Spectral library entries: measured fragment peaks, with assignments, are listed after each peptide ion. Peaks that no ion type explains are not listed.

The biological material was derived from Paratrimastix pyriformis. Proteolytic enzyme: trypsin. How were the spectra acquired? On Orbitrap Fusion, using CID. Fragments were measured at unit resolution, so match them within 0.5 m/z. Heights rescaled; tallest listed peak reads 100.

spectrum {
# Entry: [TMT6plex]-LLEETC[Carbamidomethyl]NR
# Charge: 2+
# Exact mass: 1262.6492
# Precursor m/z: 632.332
m/e | height | Annotation
:-: | :-: | :-:
289.13 | 4 | y(2)
315.35 | 15 | a(1)
343.33 | 41 | b(1)
428.45 | 4 | a(2)
432.13 | 5 | y(3)-17
449.22 | 5 | y(3)
456.38 | 32 | b(2)
550.20 | 52 | y(4)
551.01 | 6 | y(4) M+1
557.26 | 7 | a(3)
585.34 | 49 | b(3)
623.63 | 100 | parent-18(2+)
662.32 | 4 | y(5)-17
679.23 | 40 | y(5)
714.39 | 72 | b(4)
790.24 | 4 | y(6)-18
797.43 | 9 | b(5)-18
808.27 | 34 | y(6)
815.42 | 26 | b(5)
921.42 | 60 | y(7)
957.40 | 4 | b(6)-18
975.38 | 6 | b(6)
1089.57 | 28 | b(7)
1090.56 | 7 | b(7) M+1
}
Probability: 0.99

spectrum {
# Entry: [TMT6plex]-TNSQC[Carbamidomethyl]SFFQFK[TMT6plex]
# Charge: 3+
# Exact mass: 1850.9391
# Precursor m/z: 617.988
m/e | height | Annotation
:-: | :-: | :-:
326.34 | 14 | y(3)(2+)
376.32 | 78 | y(1)
377.14 | 6 | y(1) M+1
399.81 | 36 | y(4)(2+)
410.62 | 11 | b(5)(2+)
445.24 | 10 | b(2)
454.34 | 8 | b(6)(2+)
473.24 | 10 | y(5)(2+)
518.80 | 80 | b(7)-18(2+)
523.31 | 100 | y(2)
524.25 | 17 | y(2) M+1
527.74 | 32 | b(7)(2+)
592.23 | 4 | b(8)-18(2+)
596.99 | 5 | y(7)(2+)
601.29 | 82 | b(8)(2+)
634.30 | 7 | y(3)-17
651.29 | 48 | y(3)
652.27 | 8 | y(3) M+1
656.38 | 5 | b(9)-18(2+)
660.43 | 9 | b(4)
665.25 | 23 | b(9)(2+)
738.92 | 92 | b(10)(2+)
798.44 | 30 | y(4)
799.59 | 4 | y(4) M+1
820.22 | 7 | b(5)
889.32 | 9 | b(6)-18
907.32 | 10 | b(6)
945.52 | 4 | y(5)
1032.66 | 5 | y(6)
1054.46 | 46 | b(7)
1055.32 | 8 | b(7) M+1
1201.67 | 10 | b(8)
}
Probability: 0.99

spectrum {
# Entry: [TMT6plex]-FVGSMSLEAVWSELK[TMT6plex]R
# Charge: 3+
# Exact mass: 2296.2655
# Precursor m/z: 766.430
m/e | height | Annotation
:-: | :-: | :-:
377.40 | 33 | b(1)
609.38 | 48 | y(8)(2+)
620.35 | 29 | b(4)
733.57 | 22 | b(5)-18
753.68 | 21 | b(12)-18(2+)
757.59 | 27 | y(4)-17
838.59 | 39 | b(6)
883.03 | 34 | y(13)(2+)
911.63 | 100 | y(14)(2+)
951.53 | 16 | b(7)
961.19 | 85 | y(15)(2+)
1062.40 | 87 | b(15)(2+)
1080.70 | 32 | b(8)
1151.58 | 24 | b(9)
1250.89 | 18 | b(10)
}
Probability: 0.99

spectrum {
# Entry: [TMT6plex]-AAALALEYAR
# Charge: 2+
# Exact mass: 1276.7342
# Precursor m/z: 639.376
m/e | height | Annotation
:-: | :-: | :-:
301.27 | 17 | b(1)
372.33 | 17 | b(2)
392.18 | 10 | y(3)-17
409.28 | 38 | y(3)
443.29 | 20 | b(3)
520.34 | 8 | y(4)-18
556.36 | 30 | b(4)
627.37 | 40 | b(5)
628.54 | 8 | b(5) M+1
630.35 | 100 | parent-18(2+)
722.36 | 19 | y(6)
740.57 | 30 | b(6)
835.47 | 19 | y(7)
869.57 | 57 | b(7)
906.65 | 19 | y(8)
977.58 | 26 | y(9)
1032.70 | 9 | b(8)
1103.73 | 13 | b(9)
}
Probability: 0.99

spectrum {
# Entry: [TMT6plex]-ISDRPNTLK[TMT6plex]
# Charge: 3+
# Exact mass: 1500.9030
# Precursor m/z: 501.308
m/e | height | Annotation
:-: | :-: | :-:
343.42 | 17 | b(1)
351.42 | 55 | b(4)(2+)
376.43 | 59 | y(1)
377.44 | 8 | y(1) M+1
401.59 | 10 | y(5)(2+)
479.53 | 100 | y(6)(2+)
489.72 | 59 | y(2)
545.36 | 55 | b(3)
546.47 | 13 | b(3) M+1
564.03 | 13 | b(8)(2+)
580.58 | 46 | y(8)(2+)
590.41 | 20 | y(3)
801.51 | 37 | y(5)
}
Probability: 0.99

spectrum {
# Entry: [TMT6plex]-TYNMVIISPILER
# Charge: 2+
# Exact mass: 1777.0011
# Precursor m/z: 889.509
m/e | height | Annotation
:-: | :-: | :-:
331.23 | 20 | b(1)
400.21 | 11 | y(3)-17
494.25 | 19 | b(2)
608.21 | 51 | b(3)
609.22 | 22 | b(3) M+1
627.28 | 28 | y(5)
711.27 | 24 | a(4)
714.37 | 49 | y(6)
739.28 | 79 | b(4)
740.37 | 37 | b(4) M+1
827.48 | 48 | y(7)
838.46 | 100 | b(5)
880.79 | 41 | parent-18(2+)
940.65 | 60 | y(8)
951.52 | 61 | b(6)
1039.65 | 49 | y(9)
1040.65 | 40 | y(9) M+1
1064.61 | 45 | b(7)
1151.76 | 32 | b(8)
1170.79 | 21 | y(10)
1284.76 | 19 | y(11)
1447.81 | 21 | y(12)
1603.89 | 11 | b(12)
}
Probability: 0.99